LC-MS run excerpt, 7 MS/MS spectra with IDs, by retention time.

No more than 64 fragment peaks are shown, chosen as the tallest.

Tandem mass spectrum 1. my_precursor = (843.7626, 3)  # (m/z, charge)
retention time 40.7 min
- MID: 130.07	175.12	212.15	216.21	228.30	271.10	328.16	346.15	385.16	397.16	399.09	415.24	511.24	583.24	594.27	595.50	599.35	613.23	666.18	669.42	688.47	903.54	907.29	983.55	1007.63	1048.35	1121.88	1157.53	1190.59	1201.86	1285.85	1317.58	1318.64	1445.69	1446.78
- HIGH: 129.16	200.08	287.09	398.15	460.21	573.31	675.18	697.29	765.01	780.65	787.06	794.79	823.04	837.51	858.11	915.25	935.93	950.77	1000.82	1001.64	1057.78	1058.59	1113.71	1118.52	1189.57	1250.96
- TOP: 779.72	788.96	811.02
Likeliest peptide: QSAQLTALAAQQQAAEETDKVNGR picked at isotope +1 0.99
Calculated monoisotopic mass: 2527.2627 Da
Bonds covered: 17 of 23
Fragment ions: y1 = 175.12 | b2 = 216.21 | b3 = 287.09 | y3-H2O = 328.16 | y3 = 346.15 | b4-H2O = 397.16 | b4-NH3 = 398.15 | b4-NH3 isotope = 399.09 | b4 = 415.24 | y8 2+ = 460.21 | b5-NH3 = 511.24 | y5 = 573.31 | y11 2+ = 595.50 | y6 = 688.47 | y15 2+ = 823.04 | prec-H2O 3+ = 837.51 | y16 2+ = 858.11 | y17 2+ = 915.25 | y18 2+ = 950.77 | y19 2+ = 1000.82 | y20 2+ = 1057.78 | y10 = 1118.52 | y21 2+ = 1121.88 | y22 2+ = 1157.53 | y11 = 1189.57 | y11 isotope = 1190.59 | y12 = 1317.58 | y12 isotope = 1318.64 | y13 = 1445.69 | y13 isotope = 1446.78

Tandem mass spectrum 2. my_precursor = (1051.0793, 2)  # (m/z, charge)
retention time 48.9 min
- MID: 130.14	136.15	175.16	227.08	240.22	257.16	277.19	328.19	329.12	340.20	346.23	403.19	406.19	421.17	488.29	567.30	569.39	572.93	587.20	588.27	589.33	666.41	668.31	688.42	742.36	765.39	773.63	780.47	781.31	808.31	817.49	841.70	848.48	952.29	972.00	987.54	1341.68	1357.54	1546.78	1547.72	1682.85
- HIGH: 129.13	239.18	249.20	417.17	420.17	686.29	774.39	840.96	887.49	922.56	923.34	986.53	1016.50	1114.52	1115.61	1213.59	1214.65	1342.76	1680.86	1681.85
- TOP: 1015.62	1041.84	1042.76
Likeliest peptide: QKYPELQVVGGNVVTAAQAK picked at isotope +1 0.99
Calculated monoisotopic mass: 2099.1375 Da
Bonds covered: 11 of 19
Fragment ions: y1-H2O = 129.13 | immonium Y = 136.15 | b2-H2O = 239.18 | b2 = 257.16 | y3-H2O = 328.19 | y3 = 346.23 | b3-NH3 = 403.19 | y4 = 417.17 | b3 = 420.17 | b3 isotope = 421.17 | y5 = 488.29 | y6 = 589.33 | y7 = 688.42 | b6-NH3 = 742.36 | y17 2+ = 840.96 | b7 = 887.49 | y18 2+ = 922.56 | b8 = 986.53 | y11 = 1015.62 | y11 isotope = 1016.50 | prec-H2O 2+ = 1041.84 | y12 = 1114.52 | y12 isotope = 1115.61 | y13 = 1213.59 | y13 isotope = 1214.65 | y14 = 1341.68 | y17 = 1680.86 | y17 isotope = 1681.85

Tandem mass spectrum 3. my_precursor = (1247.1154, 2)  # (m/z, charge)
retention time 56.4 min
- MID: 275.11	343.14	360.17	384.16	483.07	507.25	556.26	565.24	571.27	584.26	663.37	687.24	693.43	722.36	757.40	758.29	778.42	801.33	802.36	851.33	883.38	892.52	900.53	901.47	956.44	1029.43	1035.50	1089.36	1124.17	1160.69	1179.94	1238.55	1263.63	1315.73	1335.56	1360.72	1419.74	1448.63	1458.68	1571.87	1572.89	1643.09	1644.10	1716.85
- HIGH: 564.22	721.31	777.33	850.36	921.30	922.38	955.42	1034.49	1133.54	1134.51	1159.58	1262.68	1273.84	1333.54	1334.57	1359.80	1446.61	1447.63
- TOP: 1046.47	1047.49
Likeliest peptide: SVEMHHEALVEALPGDNVGFNVK picked at isotope +1 0.99
Calculated monoisotopic mass: 2491.2166 Da
Bonds covered: 17 of 22
Fragment ions: y3-NH3 = 343.14 | y3 = 360.17 | y4 = 507.25 | a5 = 556.26 | y5 = 564.22 | b5 = 584.26 | y6 = 663.37 | a6 = 693.43 | b6 = 721.31 | b6 isotope = 722.36 | y7 = 777.33 | y7 isotope = 778.42 | b7 = 850.36 | b7 isotope = 851.33 | y8 = 892.52 | b8 = 921.30 | b8 isotope = 922.38 | y10-NH3 = 1029.43 | b9 = 1034.49 | b9 isotope = 1035.50 | y10 = 1046.47 | y10 isotope = 1047.49 | y20 2+ = 1089.36 | b21 2+ = 1124.17 | b10 = 1133.54 | b10 isotope = 1134.51 | y11 = 1159.58 | y11 isotope = 1160.69 | b11 = 1262.68 | b11 isotope = 1263.63 | b12-H2O = 1315.73 | b12 = 1333.54 | b12 isotope = 1334.57 | y13 = 1359.80 | y13 isotope = 1360.72 | b13 = 1446.61 | b13 isotope = 1447.63 | y14 = 1458.68 | y15 = 1571.87 | y15 isotope = 1572.89 | y16 = 1643.09 | y16 isotope = 1644.10

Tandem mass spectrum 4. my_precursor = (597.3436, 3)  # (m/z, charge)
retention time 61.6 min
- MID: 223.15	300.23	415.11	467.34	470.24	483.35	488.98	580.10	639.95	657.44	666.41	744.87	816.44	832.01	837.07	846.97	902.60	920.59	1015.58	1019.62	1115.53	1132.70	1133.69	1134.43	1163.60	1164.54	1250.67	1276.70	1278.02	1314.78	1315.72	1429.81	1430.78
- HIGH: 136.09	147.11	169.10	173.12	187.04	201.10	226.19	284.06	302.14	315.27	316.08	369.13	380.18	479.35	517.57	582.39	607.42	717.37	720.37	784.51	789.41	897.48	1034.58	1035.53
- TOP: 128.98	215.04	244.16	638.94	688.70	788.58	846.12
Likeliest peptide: VDSLVIEHIQVNKAPK 0.99
Calculated monoisotopic mass: 1789.0098 Da
Precursor error: -0.5 ppm
Bonds covered: 13 of 15
Specificity: one end was not made by the enzyme
Fragment ions: y1 = 147.11 | a2 = 187.04 | b2 = 215.04 | y2-H2O = 226.19 | y2 = 244.16 | b3-H2O = 284.06 | y8 3+ = 300.23 | b3 = 302.14 | y3 = 315.27 | b4 = 415.11 | y10 2+ = 582.39 | y11 2+ = 638.94 | y12 2+ = 688.70 | y13 2+ = 744.87 | y7 = 784.51 | y14 2+ = 788.58 | y15-H2O 2+ = 837.07 | y15 2+ = 846.12 | y8 = 897.48 | y9 = 1034.58 | b10 = 1134.43 | y10 = 1163.60 | y10 isotope = 1164.54 | y11 = 1276.70

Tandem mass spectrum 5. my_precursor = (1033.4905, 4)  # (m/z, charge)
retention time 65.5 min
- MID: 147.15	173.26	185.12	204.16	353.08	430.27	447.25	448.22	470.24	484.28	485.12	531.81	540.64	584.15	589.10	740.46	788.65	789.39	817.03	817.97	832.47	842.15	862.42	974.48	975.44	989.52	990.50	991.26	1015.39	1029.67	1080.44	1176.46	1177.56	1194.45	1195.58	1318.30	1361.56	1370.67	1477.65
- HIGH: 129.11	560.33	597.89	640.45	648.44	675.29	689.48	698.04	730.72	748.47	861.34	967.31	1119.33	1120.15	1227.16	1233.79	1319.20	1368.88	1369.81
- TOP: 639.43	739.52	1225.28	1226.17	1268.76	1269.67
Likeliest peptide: TNHIGHSGYLNTVTVSPDGSLCASGGKDGQAMLWDLNEGK picked at isotope +1 0.99
Calculated monoisotopic mass: 4128.9269 Da
Bonds covered: 18 of 39
Fragment ions: y1-H2O = 129.11 | y1 = 147.15 | y2 = 204.16 | b3 = 353.08 | y4-NH3 = 430.27 | y4 = 447.25 | b4-H2O = 448.22 | b9 2+ = 484.28 | b10 2+ = 540.64 | y5 = 560.33 | b11 2+ = 597.89 | b12 2+ = 648.44 | y6 = 675.29 | b13 2+ = 698.04 | b14 2+ = 748.47 | y7 = 861.34 | y7 isotope = 862.42 | b9 = 967.31 | y8 = 974.48 | y8 isotope = 975.44 | y19 2+ = 990.50 | b10 = 1080.44 | y10 or y23 2+ = 1176.46 | b11 = 1194.45 | y24 2+ = 1225.28 | y25 2+ = 1268.76 | y26 2+ = 1318.30 | y12 = 1361.56 | y27 2+ = 1368.88

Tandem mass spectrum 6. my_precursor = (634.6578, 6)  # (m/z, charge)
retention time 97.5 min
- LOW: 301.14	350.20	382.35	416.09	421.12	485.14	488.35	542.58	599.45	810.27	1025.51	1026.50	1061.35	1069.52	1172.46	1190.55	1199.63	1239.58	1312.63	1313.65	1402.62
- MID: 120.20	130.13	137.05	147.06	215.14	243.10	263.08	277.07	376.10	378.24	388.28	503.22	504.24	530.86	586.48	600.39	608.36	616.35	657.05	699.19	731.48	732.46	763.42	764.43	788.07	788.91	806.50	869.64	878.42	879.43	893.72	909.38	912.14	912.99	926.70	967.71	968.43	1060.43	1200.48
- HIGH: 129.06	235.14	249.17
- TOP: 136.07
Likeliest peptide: YVDQGGNKRPGAFAIYLEPWHYDVFDFLDLKK picked at isotope +1 0.99
Calculated monoisotopic mass: 3800.8991 Da
Bonds covered: 16 of 31
Fragment ions: immonium F = 120.20 | y1-H2O = 129.06 | immonium Y = 136.07 | y1 = 147.06 | a2 = 235.14 | b2 = 263.08 | a3 = 350.20 | b3 = 378.24 | y6 2+ = 382.35 | y3 = 388.28 | y4 = 503.22 | y5 = 616.35 | b14 2+ = 731.48 | y6 = 763.42 | b15 2+ = 788.07 | b16 2+ = 869.64 | y7 = 878.42 | y7 isotope = 879.43 | y14 2+ = 912.14 | y8 = 1025.51 | y8 isotope = 1026.50 | b11 = 1172.46 | b21 2+ = 1200.48 | y10 = 1239.58 | y11 = 1402.62

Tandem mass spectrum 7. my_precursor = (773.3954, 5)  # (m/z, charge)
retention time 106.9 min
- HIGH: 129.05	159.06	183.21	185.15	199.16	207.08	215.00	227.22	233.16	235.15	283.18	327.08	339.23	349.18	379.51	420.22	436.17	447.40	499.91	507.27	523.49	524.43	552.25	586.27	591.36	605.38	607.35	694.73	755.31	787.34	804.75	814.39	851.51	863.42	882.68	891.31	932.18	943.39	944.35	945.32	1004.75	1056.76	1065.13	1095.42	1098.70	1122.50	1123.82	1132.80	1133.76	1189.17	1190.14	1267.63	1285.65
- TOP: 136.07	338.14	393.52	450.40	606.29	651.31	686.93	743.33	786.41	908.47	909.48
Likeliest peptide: DERTFHIFYYLLSGAGEHLQSDLLLEAYNKYR picked at isotope +1 0.90
Calculated monoisotopic mass: 3860.9162 Da
Bonds covered: 11 of 31
Fragment ions: immonium Y = 136.07 | y2 = 338.14 | b7 2+ = 450.40 | b9 2+ = 605.38 | b10 2+ = 686.93 | y5 = 743.33 | b6 = 786.41 | b6 isotope = 787.34 | y6 = 814.39 | y15 2+ = 932.18 | y7 = 943.39 | y7 isotope = 944.35 | y20 2+ = 1132.80 | y21 2+ = 1189.17

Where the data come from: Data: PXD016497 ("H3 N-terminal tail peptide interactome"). Source species: Xenopus laevis. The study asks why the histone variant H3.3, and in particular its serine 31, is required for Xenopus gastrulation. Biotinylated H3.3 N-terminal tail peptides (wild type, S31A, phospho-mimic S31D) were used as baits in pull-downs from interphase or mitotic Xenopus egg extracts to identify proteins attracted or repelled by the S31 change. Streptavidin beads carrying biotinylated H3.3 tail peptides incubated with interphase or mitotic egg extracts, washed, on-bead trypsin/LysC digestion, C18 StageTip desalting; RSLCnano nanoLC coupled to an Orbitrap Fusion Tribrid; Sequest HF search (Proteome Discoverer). The protein sample was treated with trypsin for digestion. Tandem mass spectra were obtained by HCD. MS2 resolution: low (0.5 m/z tolerance).